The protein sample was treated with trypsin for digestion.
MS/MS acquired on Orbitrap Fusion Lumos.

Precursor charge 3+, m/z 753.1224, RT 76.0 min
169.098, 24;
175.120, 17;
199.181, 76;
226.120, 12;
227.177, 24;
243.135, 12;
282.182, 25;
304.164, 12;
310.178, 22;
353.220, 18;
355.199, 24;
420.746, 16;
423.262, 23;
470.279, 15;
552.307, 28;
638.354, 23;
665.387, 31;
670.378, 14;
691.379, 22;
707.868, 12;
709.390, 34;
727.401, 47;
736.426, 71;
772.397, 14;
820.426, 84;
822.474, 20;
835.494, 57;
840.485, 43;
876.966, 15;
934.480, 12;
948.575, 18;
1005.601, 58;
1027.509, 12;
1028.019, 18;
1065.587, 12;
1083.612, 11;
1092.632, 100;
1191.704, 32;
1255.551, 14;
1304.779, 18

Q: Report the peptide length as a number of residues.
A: 22 residues long.

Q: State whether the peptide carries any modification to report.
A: No reportable modification.

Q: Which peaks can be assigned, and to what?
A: 310.18: y2, 423.26: y3, 552.31: y4, 665.39: y5, 736.43: y6, 835.49: y7, 948.58: y8, 1005.60: y9, 1092.63: y10, 1191.70: y11, 1304.78: y12, 227.18: b2, 199.18: a2, 169.10: internal-PA, 243.14: internal-LE, 282.18: internal-IPA, 353.22: internal-PAIA

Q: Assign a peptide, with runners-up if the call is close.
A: IIPAIATTTALVSGLVALELYK
Probability: 99%

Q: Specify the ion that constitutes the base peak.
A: The peak at m/z 1092.632 is y10: the last 10 residues (SGLVALELYK), charge 1+.

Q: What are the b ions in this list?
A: b2.

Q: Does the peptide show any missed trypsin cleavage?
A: It has none.

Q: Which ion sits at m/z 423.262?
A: The ion y3 accounts for m/z 423.262: the last 3 residues (LYK), charge 1+.